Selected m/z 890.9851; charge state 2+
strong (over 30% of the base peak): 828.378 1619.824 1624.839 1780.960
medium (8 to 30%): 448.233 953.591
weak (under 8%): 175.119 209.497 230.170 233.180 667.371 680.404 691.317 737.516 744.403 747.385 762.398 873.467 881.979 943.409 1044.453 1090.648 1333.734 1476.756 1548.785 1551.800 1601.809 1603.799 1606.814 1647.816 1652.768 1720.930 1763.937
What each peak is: 175.119: y1, 448.233: y3, 667.371: b6++, 691.317: y5, 737.516: b1, 747.385: b7++, 828.378: y6, 881.979: prec-H2O++, 943.409: y7, 953.591: b3, 1044.453: y8, 1090.648: b4, 1333.734: b6, 1780.960: prec
Top hit: (+304.21)-K(+304.21)TDHQDC(+57.02)IR, probability 99%
Mods: a TMTpro tag on the N-terminus, a TMTpro tag on K1 and carbamidomethylation on C7
Bond coverage: 7 of 8
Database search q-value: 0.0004
Precursor neutral mass: 1779.956 Da
Order taken from the database: Q5-D6

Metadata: Sample origin: Python bivittatus. Recorded for this sample: material: heart ventricle tissue; mixed: pooled feeding timepoints (TMT multiplex). The peptides result from digestion with trypsin. The measurements were made on Q Exactive HF-X. Fragments with a clear isotope pattern were recalculated as singly charged ions.